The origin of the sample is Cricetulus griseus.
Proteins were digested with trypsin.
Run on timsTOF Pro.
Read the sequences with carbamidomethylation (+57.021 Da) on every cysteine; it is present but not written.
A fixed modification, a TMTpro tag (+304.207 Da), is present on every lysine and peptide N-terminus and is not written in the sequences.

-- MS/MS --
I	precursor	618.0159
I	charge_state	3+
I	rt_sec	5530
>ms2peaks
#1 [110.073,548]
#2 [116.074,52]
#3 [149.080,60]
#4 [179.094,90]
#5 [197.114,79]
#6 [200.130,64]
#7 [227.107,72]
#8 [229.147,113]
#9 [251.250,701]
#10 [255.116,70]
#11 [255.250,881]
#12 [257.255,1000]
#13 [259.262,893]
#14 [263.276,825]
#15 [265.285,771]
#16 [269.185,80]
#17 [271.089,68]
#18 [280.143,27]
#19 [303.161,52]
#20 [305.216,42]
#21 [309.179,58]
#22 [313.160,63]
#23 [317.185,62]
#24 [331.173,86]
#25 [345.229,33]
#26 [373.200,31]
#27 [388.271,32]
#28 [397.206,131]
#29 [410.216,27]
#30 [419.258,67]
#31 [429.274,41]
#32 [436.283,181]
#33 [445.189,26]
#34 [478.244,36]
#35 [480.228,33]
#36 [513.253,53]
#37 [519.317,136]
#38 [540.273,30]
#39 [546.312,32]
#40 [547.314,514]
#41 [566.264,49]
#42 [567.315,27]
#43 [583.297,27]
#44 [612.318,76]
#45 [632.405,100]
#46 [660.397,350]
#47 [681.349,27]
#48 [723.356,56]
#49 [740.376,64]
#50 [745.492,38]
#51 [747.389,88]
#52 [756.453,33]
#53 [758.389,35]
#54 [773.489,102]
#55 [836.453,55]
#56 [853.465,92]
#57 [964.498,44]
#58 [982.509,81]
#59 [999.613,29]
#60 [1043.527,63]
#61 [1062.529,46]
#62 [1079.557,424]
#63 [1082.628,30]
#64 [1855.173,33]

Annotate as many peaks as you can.
513.253  y4
612.318  y5
740.376  y6
853.465  y7
982.509  y8
1079.557  y9
540.273  y9++
419.258  b1
547.314  b2
660.397  b3
773.489  b4
723.356  y6-NH3
836.453  y7-NH3
964.498  y8-H2O
1062.529  y9-NH3
756.453  b4-NH3
519.317  a2
632.405  a3
745.492  a4
567.315  internal PELQV
110.073  imm H
305.216  tag ion

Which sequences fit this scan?
NQLLPELQVSHNR, probability 0.99

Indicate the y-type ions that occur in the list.
y4, y5, y6, y7, y8 and y9.

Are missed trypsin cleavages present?
Count: 0.

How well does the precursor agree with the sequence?
We calculate m/z 618.0169, so the error is -1.5 ppm.

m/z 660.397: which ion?
That's b3 at m/z 660.397, in other words the first 3 residues (NQL), charge 1+.